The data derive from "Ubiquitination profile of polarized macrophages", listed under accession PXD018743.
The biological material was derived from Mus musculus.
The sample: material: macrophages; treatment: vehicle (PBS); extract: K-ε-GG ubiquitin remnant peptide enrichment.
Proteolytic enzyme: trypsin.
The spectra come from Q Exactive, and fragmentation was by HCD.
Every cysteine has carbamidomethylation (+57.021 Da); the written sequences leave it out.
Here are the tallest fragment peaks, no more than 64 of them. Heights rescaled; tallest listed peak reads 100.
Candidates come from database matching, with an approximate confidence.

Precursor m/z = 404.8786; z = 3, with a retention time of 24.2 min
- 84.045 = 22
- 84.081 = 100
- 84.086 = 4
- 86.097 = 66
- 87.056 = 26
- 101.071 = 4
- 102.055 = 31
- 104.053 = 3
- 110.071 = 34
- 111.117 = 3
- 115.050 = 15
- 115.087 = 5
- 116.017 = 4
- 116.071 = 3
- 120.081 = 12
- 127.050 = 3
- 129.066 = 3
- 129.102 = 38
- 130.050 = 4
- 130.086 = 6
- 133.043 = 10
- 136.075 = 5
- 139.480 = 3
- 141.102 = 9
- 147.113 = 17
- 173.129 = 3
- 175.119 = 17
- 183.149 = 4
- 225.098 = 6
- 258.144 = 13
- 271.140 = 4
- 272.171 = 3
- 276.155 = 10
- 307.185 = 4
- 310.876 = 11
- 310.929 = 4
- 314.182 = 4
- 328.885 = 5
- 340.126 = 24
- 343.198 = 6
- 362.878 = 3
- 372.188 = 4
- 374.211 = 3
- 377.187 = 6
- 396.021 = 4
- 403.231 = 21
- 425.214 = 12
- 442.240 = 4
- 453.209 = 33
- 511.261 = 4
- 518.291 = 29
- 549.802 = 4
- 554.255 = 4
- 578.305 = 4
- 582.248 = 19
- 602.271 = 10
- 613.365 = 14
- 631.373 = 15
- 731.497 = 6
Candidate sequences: {"HSDLELK(gg)EK": "99%"}
PTMs: a diglycine remnant of ubiquitin on K7
Chemical formula: C51H85N15O19
Calculated monoisotopic mass: 1211.6146 Da
Precursor error: -0.5 ppm
Share of listed intensity explained: 67%
Cleavages seen: 7 of 8
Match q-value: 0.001
Residues the ladder does not order: H1-S2
Annotation: 84.045 is E-H2O immonium; 84.081 is K-NH3 immonium; 86.097 is L/I immonium; 102.055 is E immonium; 110.071 is H immonium; 129.102 is y1-H2O; 130.086 is y1-NH3; 147.113 is y1; 225.098 is b2; 258.144 is y2-H2O; 276.155 is y2; 307.185 is y4-H2O++; 340.126 is b3; 425.214 is a4; 453.209 is b4; 518.291 is y3; 554.255 is a5; 582.248 is b5; 613.365 is y4-H2O; 631.373 is y4